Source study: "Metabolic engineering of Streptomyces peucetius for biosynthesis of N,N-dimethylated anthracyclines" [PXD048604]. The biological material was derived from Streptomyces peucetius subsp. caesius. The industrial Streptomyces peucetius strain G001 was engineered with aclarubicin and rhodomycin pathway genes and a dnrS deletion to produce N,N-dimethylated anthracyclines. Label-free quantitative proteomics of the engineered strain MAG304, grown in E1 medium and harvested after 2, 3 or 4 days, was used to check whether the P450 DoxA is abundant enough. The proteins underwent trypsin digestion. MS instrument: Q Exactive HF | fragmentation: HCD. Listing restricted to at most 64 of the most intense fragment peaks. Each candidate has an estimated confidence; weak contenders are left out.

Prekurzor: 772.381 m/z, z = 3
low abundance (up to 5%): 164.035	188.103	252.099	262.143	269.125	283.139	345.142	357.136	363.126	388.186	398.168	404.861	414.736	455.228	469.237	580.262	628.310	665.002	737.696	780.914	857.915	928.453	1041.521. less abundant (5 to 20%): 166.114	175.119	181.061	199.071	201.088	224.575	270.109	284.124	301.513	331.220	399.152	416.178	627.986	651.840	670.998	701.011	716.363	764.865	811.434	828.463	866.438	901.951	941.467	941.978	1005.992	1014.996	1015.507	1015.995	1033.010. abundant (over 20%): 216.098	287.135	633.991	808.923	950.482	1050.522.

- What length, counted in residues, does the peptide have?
  The peptide is 23 residues long.

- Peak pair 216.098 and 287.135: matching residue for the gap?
  For a gap of 71.037, the match is alanine (A), with residue mass 71.037.

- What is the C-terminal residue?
  Residue: arginine (R).

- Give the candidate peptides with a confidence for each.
  SQAEPADGKEGASASTPSLAERR (confidence 0.99)

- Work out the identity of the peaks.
  166.11 -> y2²⁺, 175.12 -> y1, 188.10 -> a2, 199.07 -> b2-NH3, 201.09 -> int AE, 216.10 -> b2, 269.13 -> b3-H2O, 270.11 -> b3-NH3, 284.12 -> int PAD, 287.14 -> b3, 331.22 -> y2, 345.14 -> int EGAS, 388.19 -> a4, 398.17 -> b4-H2O, 399.15 -> b4-NH3, 414.74 -> y7²⁺, 416.18 -> b4, 469.24 -> int PADGK, 651.84 -> y13²⁺, 716.36 -> y14²⁺, 808.92 -> y16²⁺, 811.43 -> y7-NH3, 828.46 -> y7, 857.92 -> y17-NH3²⁺, 866.44 -> y17²⁺, 901.95 -> y18²⁺, 941.47 -> y19-H2O²⁺, 941.98 -> y19-NH3²⁺, 950.48 -> y19²⁺, 1005.99 -> y20-H2O²⁺, 1015.00 -> y20²⁺, 1041.52 -> y21-H2O²⁺, 1050.52 -> y21²⁺

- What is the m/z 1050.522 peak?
  The peak at m/z 1050.522 is assigned to y21²⁺, which represents the last 21 residues (AEPADGKEGASASTPSLAERR), charge 2+.